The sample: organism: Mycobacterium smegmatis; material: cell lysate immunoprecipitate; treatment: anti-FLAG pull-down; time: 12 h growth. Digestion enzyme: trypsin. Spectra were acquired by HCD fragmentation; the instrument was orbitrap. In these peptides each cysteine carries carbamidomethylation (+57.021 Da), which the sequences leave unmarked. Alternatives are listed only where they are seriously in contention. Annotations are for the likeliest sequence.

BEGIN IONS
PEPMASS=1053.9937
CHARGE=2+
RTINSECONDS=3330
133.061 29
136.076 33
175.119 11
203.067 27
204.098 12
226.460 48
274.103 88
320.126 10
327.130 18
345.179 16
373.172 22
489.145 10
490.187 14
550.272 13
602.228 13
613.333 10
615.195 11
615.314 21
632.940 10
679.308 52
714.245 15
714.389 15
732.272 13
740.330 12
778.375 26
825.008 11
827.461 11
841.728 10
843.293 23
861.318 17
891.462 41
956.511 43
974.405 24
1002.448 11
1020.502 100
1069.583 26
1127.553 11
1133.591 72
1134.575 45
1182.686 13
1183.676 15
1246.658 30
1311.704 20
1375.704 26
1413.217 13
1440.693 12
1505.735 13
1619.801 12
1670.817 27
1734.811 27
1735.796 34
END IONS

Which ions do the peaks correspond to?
[(175.119, "y1"), (550.272, "y4"), (679.308, "y5"), (778.375, "y6"), (891.462, "y7"), (1020.502, "y8"), (1133.591, "y9"), (1246.658, "y10"), (1375.704, "y11"), (1619.801, "y13"), (1734.811, "y14"), (203.067, "b2"), (274.103, "b3"), (373.172, "b4"), (732.272, "b7"), (861.318, "b8"), (974.405, "b9"), (827.461, "y7-CH4SO"), (956.511, "y8-CH4SO"), (615.314, "y10-NH3(2+)"), (1670.817, "y14-CH4SO"), (714.245, "b7-H2O"), (843.293, "b8-H2O"), (345.179, "a4"), (489.145, "internal-DDEE")]

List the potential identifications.
  SDAVDDEELIELVEM(+15.99)EVR, 0.99

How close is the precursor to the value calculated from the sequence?
The deviation from the calculated m/z of 1053.9910 is +2.6 ppm.

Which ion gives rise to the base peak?
m/z 1020.502 = y8; the last 8 residues (ELVEMEVR), charge 1+.

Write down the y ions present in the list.
y1, y4, y5, y6, y7, y8, y9, y10, y11, y13 and y14.

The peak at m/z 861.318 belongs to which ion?
m/z 861.318 is assigned as b8, that is, the first 8 residues (SDAVDDEE), charge 1+.